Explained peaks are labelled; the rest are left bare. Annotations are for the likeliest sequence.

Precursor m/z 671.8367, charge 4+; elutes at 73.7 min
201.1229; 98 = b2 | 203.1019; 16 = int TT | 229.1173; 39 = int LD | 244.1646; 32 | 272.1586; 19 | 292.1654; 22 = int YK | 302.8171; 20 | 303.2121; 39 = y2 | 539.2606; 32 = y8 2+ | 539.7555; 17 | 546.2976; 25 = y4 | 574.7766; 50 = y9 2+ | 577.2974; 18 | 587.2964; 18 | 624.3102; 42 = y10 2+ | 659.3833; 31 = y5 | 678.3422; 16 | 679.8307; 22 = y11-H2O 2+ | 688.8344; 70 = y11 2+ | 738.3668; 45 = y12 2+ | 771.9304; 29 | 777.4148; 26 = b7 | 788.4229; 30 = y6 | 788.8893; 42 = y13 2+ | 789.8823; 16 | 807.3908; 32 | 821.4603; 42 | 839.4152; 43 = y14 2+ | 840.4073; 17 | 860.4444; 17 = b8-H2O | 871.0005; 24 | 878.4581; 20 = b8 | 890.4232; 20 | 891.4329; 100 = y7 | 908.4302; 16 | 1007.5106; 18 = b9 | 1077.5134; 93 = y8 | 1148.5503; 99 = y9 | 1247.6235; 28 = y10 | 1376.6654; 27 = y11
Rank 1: TVYKGLDTETTVEVAWCELQDRK - 99%
Chemical formula: C117H186N30O40S
Calculated mass: 2683.3163 Da
Precursor mass error: +0.5 ppm
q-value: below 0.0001
From protein: Serine/threonine-protein kinase WNK1 (Wnk1, P83741)
Location: 234-256
Species: Mus musculus
Order not shown by the fragments: T1-V2, Y3-D7, Q20-D21, R22-K23

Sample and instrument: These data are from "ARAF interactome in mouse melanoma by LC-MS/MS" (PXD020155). Derived from Mus musculus. Sample conditions: strain: NRAS-mutated mouse melanoma cells; material: cultured melanoma cells; medium: HAM F-12 with 10% fetal bovine serum; extract: anti-ARAF immunoprecipitation, on-bead tryptic digest. The sample was digested using trypsin. For these measurements the instrument was Q Exactive HF-X and fragmentation was done by HCD.